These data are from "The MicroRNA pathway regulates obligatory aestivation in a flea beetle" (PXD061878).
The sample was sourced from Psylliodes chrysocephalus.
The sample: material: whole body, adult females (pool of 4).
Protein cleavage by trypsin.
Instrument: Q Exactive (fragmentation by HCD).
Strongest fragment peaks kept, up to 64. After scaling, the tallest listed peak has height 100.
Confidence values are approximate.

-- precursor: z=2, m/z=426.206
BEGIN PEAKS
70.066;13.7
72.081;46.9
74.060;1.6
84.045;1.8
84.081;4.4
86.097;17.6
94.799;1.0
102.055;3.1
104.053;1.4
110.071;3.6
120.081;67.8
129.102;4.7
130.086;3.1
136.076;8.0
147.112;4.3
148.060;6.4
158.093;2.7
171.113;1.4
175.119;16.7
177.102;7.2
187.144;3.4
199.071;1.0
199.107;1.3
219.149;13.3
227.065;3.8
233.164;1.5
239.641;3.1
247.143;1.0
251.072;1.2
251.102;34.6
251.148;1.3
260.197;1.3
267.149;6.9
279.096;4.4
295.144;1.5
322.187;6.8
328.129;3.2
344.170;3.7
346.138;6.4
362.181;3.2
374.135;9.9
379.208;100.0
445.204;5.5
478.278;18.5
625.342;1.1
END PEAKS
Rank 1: (pyro)-QDFVGFR
How sure: 99%
PTMs: cyclisation to pyroglutamate on the N-terminus | Molecular formula: C40H54N10O11 | Theoretical neutral mass: 850.3974 Da | Intensity explained: 67% | Bond coverage: 5 of 6 | From protein: Integrin beta (PSYICH_LOCUS2366, A0A9P0G808) | Taxon: Psylliodes chrysocephalus | Neutral mass: 850.397 Da
Assigned peaks: 379.208 = y3; 120.081 = imm(F); 72.081 = imm(V); 478.278 = y4; 175.119 = y1; 219.149 = internal-FV-CO; 374.135 = b3; 322.187 = y2; 346.138 = a3; 227.065 = b2; 362.181 = y3-NH3; 239.641 = y4^2; 158.093 = y1-NH3; 84.045 = a1; 625.342 = y5; 247.143 = internal-FV; 199.071 = a2